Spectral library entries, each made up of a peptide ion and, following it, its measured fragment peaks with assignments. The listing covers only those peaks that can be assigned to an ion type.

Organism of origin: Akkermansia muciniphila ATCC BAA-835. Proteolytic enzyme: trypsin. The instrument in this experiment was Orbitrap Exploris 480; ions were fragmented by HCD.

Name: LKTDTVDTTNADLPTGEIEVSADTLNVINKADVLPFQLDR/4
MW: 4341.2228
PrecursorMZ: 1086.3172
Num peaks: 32
175.1189 192 y1
199.1076 107 PT internal
385.1725 374 PTGE internal
388.2097 141 y6²⁺
498.2572 199 PTGEI internal
627.2981 205 PTGEIE internal
638.3055 292 b12²⁺
658.3779 159 b6
773.4020 133 b7
775.4102 999 y6
878.4214 105 b17-NH3²⁺
886.9331 165 b17²⁺
888.4957 274 y7
978.5510 137 y17²⁺
985.5227 473 y27³⁺
987.5595 162 y8
1036.0699 194 y18²⁺
1071.5847 272 y19²⁺
1102.5867 199 y9
1115.1041 755 y20²⁺
1164.6346 443 y21²⁺
1173.6243 211 y10
1220.1423 94 y22-H2O²⁺
1229.1561 678 y22²⁺
1275.6069 339 b12
1285.7032 281 y23²⁺
1378.7367 212 y25²⁺
1388.6940 661 b13
1415.7612 121 y12
1429.2555 136 y26²⁺
1469.2755 132 y27-NH3²⁺
1477.7830 517 y27²⁺
ID confidence: 99%

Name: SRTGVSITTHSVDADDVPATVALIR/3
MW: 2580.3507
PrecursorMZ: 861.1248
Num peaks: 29
110.0713 212 imm(H)
175.1190 75 y1
420.7689 85 y8²⁺
511.7732 67 b10-H2O²⁺
520.7778 122 b10²⁺
555.2889 212 b11-H2O²⁺
564.2938 370 b11²⁺
604.8218 202 b12-H2O²⁺
613.8258 104 b12²⁺
671.3404 429 b13²⁺
701.3945 82 b7
706.8600 161 b14²⁺
743.4760 62 y7
764.3733 223 b15²⁺
802.4479 65 b8
812.8863 90 b16-H2O²⁺
821.8878 879 b16²⁺
840.5333 999 y8
855.1200 238 precursor-H2O³⁺
871.4235 427 b17²⁺
903.4872 207 b9
939.5999 157 y9
1040.5498 63 b10
1054.6293 141 y10
1169.6467 168 y11
1240.6869 145 y12
1355.7201 221 y13
1454.7926 87 y14
1541.8174 81 y15
ID confidence: 99%

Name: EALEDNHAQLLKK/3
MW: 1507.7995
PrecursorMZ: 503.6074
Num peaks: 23
102.0549 246 a1
110.0710 128 imm(H)
129.1021 820 y1-H2O
130.0862 176 y1-NH3
147.1126 405 y1
173.0919 311 a2
183.0764 204 b2-H2O
201.0872 152 b2
215.1387 97 LE-CO internal
243.1340 112 LE internal
275.2073 230 y2
296.1599 93 b3-H2O
419.2699 159 y7²⁺
436.9148 91 y11³⁺
476.2896 279 y8²⁺
525.2872 139 y9-NH3²⁺
533.8033 718 y9²⁺
589.3195 886 y10-H2O²⁺
598.3246 999 y10²⁺
629.4323 91 y5
654.8672 483 y11²⁺
690.3795 127 y12²⁺
700.4713 231 y6
ID confidence: 99%